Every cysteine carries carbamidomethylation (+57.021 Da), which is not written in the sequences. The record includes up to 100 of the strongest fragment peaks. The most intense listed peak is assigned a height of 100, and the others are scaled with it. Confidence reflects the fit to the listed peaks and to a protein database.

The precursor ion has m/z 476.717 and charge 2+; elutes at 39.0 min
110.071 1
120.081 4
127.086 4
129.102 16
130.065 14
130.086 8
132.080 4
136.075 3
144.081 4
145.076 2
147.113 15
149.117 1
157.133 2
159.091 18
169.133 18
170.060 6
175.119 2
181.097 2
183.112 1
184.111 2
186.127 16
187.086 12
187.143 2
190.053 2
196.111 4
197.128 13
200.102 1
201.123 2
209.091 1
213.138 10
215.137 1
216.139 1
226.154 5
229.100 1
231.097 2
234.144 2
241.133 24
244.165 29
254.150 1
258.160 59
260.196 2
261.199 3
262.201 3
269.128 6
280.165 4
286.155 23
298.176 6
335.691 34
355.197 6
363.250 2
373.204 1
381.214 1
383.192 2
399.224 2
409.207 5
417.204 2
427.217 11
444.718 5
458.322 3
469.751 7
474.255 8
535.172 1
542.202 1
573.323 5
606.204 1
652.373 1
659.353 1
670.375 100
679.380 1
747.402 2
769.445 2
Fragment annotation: {"y1 +K": 147.113, "y2 +I": 260.196, "b4": 535.172, "b5 +A": 606.204, "y1-H2O": 129.102, "y1-NH3": 130.086, "y4-NH3²⁺": 201.123, "a2": 231.097, "precursor-CH4SO²⁺": 444.718}
Possible sequences:
1. EEQ[Deamidated]M[Oxidation]ASIK, 0.50
Measured neutral mass: 951.419 Da

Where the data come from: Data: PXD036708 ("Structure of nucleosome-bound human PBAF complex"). The specimen is from Homo sapiens. Sample details: strain: Expi293F; material: purified recombinant PBAF complex bound to acetylated nucleosome; treatment: DSS cross-linking with ADP-BeF3. The proteins had been digested by trypsin. MS/MS on Q Exactive, fragmentation by HCD.